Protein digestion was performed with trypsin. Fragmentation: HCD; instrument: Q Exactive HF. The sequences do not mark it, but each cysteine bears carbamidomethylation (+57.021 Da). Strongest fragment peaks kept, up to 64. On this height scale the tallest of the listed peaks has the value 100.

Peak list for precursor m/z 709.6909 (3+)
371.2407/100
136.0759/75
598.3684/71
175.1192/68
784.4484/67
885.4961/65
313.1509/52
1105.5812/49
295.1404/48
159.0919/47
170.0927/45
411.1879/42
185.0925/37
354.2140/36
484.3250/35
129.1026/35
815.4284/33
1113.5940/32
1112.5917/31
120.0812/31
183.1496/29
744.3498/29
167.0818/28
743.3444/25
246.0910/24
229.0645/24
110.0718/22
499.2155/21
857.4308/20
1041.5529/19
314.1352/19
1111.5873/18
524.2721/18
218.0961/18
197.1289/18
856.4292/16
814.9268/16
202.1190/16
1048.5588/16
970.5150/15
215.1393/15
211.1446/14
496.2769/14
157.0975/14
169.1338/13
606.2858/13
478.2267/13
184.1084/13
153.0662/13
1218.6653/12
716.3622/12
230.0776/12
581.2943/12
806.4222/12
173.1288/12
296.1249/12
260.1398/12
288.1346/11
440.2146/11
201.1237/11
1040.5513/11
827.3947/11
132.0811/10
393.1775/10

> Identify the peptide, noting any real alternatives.
1. ADPSQPPSELGYTWNIPVR - very high, 99%

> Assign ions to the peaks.
136.0759 → immonium Y
157.0975 → internal PS-CO
159.0919 → immonium W
167.0818 → internal PS-H2O
169.1338 → internal PV-CO
175.1192 → y1+
183.1496 → internal IP-CO
185.0925 → internal PS
197.1289 → internal PV
211.1446 → internal IP
260.1398 → internal TW-CO
288.1346 → internal TW
295.1404 → internal PSQ-H2O
296.1249 → internal PSE-H2O
313.1509 → internal PSQ
314.1352 → internal PSE
354.2140 → y3-NH3+
371.2407 → y3+
411.1879 → internal PPSE
484.3250 → y4+
499.2155 → b5+
524.2721 → internal PPSEL
581.2943 → internal PPSELG
598.3684 → y5+
784.4484 → y6+
814.9268 → y14++
885.4961 → y7+
1048.5588 → y8+
1105.5812 → y9+
1218.6653 → y10+
Looks chimeric with: NMDPLNDNVAALLHQSTDR (3+, m/z 708.68): b2+ 246.0910, y4+ 478.2267, y5+ 606.2858, y6+ 743.3444, y7+ 856.4292, y9+ 1040.5513, y10+ 1111.5873